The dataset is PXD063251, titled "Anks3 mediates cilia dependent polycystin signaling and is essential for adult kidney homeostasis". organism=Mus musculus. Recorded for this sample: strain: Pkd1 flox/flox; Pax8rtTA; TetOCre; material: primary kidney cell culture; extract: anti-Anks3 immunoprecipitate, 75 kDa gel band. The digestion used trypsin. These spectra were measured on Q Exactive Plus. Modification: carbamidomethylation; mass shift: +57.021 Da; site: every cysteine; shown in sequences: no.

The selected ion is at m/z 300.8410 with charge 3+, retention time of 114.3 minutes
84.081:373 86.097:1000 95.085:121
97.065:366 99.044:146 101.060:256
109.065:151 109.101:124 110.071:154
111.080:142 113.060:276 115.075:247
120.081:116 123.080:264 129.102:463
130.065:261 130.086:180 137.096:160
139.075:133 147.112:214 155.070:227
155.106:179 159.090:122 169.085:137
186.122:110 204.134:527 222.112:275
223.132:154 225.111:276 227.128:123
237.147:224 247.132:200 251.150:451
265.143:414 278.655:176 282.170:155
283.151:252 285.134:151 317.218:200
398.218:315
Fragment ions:
mz,ion
147.11,y1+ +K
204.13,y2+ +G
317.22,y3+ +L
251.15,b2+ +LH
398.22,b3+ +F
129.10,y1-H2O+
130.09,y1-NH3+
186.12,y2-H2O+
84.08,imm(K-NH3)
86.10,imm(L/I)
110.07,imm(H)
120.08,imm(F)
159.09,imm(W)
Call: LHFWLGK
Probability: 0.99
Chemical formula: C46H65N11O8; Calculated monoisotopic mass: 899.5018 Da; Intensity explained: 43%; Backbone bonds with an ion: 5 of 6; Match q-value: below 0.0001; Neutral mass: 899.501 Da